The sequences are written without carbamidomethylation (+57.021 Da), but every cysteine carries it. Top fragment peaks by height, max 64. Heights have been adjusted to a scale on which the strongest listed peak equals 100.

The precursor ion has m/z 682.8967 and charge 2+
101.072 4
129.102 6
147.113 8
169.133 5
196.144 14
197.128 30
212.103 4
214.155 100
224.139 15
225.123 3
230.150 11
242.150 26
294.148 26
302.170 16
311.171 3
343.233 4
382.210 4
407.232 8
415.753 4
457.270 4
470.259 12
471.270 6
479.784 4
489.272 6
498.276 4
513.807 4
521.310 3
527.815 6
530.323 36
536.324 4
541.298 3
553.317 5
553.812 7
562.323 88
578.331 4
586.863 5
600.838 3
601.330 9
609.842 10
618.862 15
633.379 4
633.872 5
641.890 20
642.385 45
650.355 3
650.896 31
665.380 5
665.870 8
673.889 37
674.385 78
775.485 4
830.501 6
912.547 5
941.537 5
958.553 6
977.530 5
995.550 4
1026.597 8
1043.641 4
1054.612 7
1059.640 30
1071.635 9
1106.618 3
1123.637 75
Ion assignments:
  147.113 y1 +K
  294.148 y2 +M[Oxidation]
  407.232 y3 +I
  775.485 y6 +RVL
  912.547 y7 +H
  1026.597 y8 +N
  1123.637 y9 +P
  562.323 y9++
  618.862 y10++ +L
  242.150 b2 +QL
  958.553 b8
  479.784 b8++
  1071.635 b9 +I
  536.324 b9++
  609.842 b10++ +M[Oxidation]
  129.102 y1-H2O
  230.150 y2-CH4SO
  343.233 y3-CH4SO
  1059.640 y9-CH4SO
  1106.618 y9-NH3
  530.323 y9-CH4SO++
  553.812 y9-NH3++
  586.863 y10-CH4SO++
  224.139 b2-H2O
  225.123 b2-NH3
  941.537 b8-NH3
  471.270 b8-NH3++
  1054.612 b9-NH3
  527.815 b9-NH3++
  600.838 b10-H2O++
  601.330 b10-NH3++
  101.072 a1
  214.155 a2
  1043.641 a9
  650.896 precursor-CH4SO++
  673.889 precursor-H2O++
  674.385 precursor-NH3++
  212.103 internal PN
Proposed peptide: QLPNHRVLIM[Oxidation]K, 99%
PTMs: oxidation on M10
Molecular formula: C60H105N19O15S
Calculated mass: 1363.7758 Da
Matched intensity: 76%
Cleavages seen: 8 of 10
Source protein: Putative protein-lysine deacylase ABHD14B (ABHD14B, Q96IU4)
Residues: 174-184
Species: Homo sapiens

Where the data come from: The sample derives from Homo sapiens. The enzyme used for digestion was trypsin. Which fragmentation method? HCD.